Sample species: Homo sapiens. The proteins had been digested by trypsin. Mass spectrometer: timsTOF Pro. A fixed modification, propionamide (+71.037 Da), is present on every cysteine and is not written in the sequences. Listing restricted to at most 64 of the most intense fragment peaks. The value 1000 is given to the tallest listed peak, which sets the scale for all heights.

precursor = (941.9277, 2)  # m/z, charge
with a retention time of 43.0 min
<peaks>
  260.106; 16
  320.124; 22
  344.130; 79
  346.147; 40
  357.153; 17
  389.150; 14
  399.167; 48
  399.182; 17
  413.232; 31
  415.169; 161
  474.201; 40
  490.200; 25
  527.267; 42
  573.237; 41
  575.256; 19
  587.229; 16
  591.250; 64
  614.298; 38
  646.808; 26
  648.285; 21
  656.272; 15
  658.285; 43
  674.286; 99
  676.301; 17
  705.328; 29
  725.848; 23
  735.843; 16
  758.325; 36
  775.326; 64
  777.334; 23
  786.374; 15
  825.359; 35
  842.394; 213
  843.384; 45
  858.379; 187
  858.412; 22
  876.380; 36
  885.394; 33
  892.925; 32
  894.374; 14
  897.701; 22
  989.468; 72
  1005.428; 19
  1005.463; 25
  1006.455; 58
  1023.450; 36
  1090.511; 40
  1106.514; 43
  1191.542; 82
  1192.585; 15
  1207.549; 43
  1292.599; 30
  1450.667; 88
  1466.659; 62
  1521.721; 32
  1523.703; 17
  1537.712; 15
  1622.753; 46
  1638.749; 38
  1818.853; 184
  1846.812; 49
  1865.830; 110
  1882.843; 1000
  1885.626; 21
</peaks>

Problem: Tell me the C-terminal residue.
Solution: It is arginine (R).

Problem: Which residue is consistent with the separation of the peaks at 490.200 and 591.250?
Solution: For a gap of 101.050, the match is threonine (T), with residue mass 101.048.

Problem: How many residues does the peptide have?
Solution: 17 residues in total.

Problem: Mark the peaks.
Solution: b3-H2O+ at 344.13 | y3+ at 413.23 | b4-H2O+ at 415.17 | b5+ at 490.20 | y4+ at 527.27 | b6-H2O+ at 573.24 | b6+ at 591.25 | y5+ at 614.30 | y11++ at 646.81 | b7-H2O+ at 674.29 | y13++ at 725.85 | b8-H2O+ at 775.33 | y7-NH3+ at 825.36 | y7+ at 842.39 | b9-H2O+ at 876.38 | y16++ at 885.39 | b9+ at 894.37 | y8+ at 989.47 | b10-H2O+ at 1023.45 | y9+ at 1090.51 | y10+ at 1191.54 | y11+ at 1292.60 | y13+ at 1450.67 | y14+ at 1521.72 | y15+ at 1622.75 | parent+ at 1882.84

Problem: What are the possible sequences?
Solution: [Acetyl]-AM[Oxidation]TAGTTTTFPMSNHTR
Reliability: 99%

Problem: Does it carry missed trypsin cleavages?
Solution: Zero.

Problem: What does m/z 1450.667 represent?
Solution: m/z 1450.667 is labelled y13+, which refers to the last 13 residues (GTTTTFPMSNHTR), charge 1+.